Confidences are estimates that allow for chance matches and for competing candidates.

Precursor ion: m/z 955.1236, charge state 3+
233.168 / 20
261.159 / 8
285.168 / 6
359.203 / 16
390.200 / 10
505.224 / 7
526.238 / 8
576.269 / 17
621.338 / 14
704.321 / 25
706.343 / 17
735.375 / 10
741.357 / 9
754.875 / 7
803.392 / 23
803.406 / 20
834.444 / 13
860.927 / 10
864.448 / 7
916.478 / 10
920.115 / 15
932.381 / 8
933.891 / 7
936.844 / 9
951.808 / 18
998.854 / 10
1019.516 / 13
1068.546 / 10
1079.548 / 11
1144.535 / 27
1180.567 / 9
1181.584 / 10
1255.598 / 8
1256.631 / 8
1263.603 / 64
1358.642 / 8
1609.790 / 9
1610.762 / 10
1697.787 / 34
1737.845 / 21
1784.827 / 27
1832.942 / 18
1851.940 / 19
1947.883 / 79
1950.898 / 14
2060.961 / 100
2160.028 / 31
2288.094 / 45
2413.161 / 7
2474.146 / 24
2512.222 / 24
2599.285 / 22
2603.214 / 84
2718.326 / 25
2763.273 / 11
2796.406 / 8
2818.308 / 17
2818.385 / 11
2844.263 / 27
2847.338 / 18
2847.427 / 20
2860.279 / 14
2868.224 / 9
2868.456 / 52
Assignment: FIEDAQVLYSSEAFPTNFRDSEAAR (confidence 99%)
Formula: C127H187N33O43 | Monoisotopic mass: 2862.3461 Da | Share of listed intensity explained: 53% | Bonds covered: 13 of 24 | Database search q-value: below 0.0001 | Precursor neutral mass: 2862.349 Da | Order not shown by the fragments: A13-F14, T16-R25
Ions assigned: y_11 at 1263.603 | y_13(2+) at 741.357 | y_14 at 1610.762 | y_16 at 1784.827 | y_17 at 1947.883 | y_18 at 2060.961 | y_19 at 2160.028 | y_20 at 2288.094 | y_20(2+) at 1144.535 | y_22 at 2474.146 | y_23 at 2603.214 | y_24(2+) at 1358.642 | b_2 at 261.159 | b_3 at 390.200 | b_4 at 505.224 | b_5 at 576.269 | b_6 at 704.321 | b_7 at 803.392 | b_8 at 916.478 | b_9 at 1079.548 | b_15 at 1697.787 | a_2 at 233.168

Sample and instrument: Organism of origin: Bos taurus. Sample conditions: material: feces; setting: rewilded free-ranging herd, forest and coastal foraging; extract: microbial cell protein, in-gel tryptic digest. Protease for the digest: trypsin. MS/MS acquired on timsTOF Pro.